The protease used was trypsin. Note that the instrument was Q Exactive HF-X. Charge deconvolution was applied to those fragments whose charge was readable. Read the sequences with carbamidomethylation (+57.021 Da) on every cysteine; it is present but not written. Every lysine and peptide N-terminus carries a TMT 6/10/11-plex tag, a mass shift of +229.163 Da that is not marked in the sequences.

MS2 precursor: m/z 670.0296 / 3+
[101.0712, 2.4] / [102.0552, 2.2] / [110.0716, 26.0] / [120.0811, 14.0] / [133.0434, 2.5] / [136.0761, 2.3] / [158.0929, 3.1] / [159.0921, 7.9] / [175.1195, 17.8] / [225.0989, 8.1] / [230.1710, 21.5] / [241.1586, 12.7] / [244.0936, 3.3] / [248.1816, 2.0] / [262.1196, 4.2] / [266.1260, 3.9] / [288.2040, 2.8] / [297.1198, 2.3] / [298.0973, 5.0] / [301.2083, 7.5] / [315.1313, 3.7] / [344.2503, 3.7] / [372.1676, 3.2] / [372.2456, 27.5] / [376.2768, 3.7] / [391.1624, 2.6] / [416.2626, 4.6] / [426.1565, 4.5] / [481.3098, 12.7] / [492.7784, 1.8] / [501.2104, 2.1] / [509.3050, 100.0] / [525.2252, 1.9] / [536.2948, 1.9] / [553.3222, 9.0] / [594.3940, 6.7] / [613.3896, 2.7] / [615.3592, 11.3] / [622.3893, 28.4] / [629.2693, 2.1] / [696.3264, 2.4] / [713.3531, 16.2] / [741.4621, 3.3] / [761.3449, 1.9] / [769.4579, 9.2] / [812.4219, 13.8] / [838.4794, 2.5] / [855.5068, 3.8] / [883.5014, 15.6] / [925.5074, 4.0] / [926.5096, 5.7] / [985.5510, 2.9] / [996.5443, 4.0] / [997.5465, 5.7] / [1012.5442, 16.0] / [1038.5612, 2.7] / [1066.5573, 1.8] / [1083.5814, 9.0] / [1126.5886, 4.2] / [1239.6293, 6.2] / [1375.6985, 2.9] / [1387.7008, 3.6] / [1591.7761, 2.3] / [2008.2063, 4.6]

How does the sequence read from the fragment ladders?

Precursor record: m/z 670.0296 | charge 3+ | neutral mass 2007.067 Da.

y ladder, read from the C-terminal end, beginning with water plus a proton (19.018):
y1 175.1195: +156.1017 = R
y2 288.2040: +113.0845 = L/I
y3 416.2626: +128.0586 = Q
y4 553.3222: +137.0596 = H
y5 713.3531: +160.0309 = C(+57.02)
y6 812.4219: +99.0688 = V
y7 925.5074: +113.0855 = L/I
y8 996.5443: +71.0369 = A
y10 1239.6293: +243.0850 = a gap consistent with D + Q, or E + N, or G + W
Taking the last y ion from MH+ leaves 768.44 = a gap (residues unknown)

From a start of one proton (1.007), the b ions read from the N-terminal end:
b1 301.2083: +300.2010 = A with the terminal +229.16
b2 372.2456: +71.0373 = A
b3 509.3050: +137.0594 = H
b4 622.3893: +113.0843 = L/I
b5 769.4579: +147.0686 = F
b6 883.5014: +114.0435 = N
b7 1012.5442: +129.0428 = E
b8 1083.5814: +71.0372 = A

Match: AAHIFNEALVCHQIR, calculated mass 2007.068 Da. Telling L from I takes more than these masses.

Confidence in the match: 99%
Peak annotations: b(3)+ 509.3050, b(4)+ 622.3893, b(2)+ 372.2456, H immonium 110.0716, cleaved tag 230.1710, y(1)+ 175.1195, y(5)+ 713.3531, b(7)+ 1012.5442, b(6)+ 883.5014, F immonium 120.0811, y(6)+ 812.4219, a(3)+ 481.3098, b(5)+ 769.4579, b(8)+ 1083.5814, y(4)+ 553.3222, b(1)+ 301.2083, a(4)+ 594.3940, y(10)+ 1239.6293, int CH 298.0973, y(3)+ 416.2626, int CHQ 426.1565, int FN 262.1196, y(8)+ 996.5443, y(7)+ 925.5074, int HQ 266.1260, a(6)+ 855.5068, a(2)+ 344.2503, int NEA 315.1313, a(5)+ 741.4621, int NE 244.0936, y(1)-NH3+ 158.0929, y(2)+ 288.2040, int FNE 391.1624, C(cam) immonium 133.0434, y(5)-NH3+ 696.3264, Q immonium 101.0712, int NEA-H2O 297.1198, E immonium 102.0552, y(4)-NH3+ 536.2948, int VCHQ 525.2252, b(8)-NH3+ 1066.5573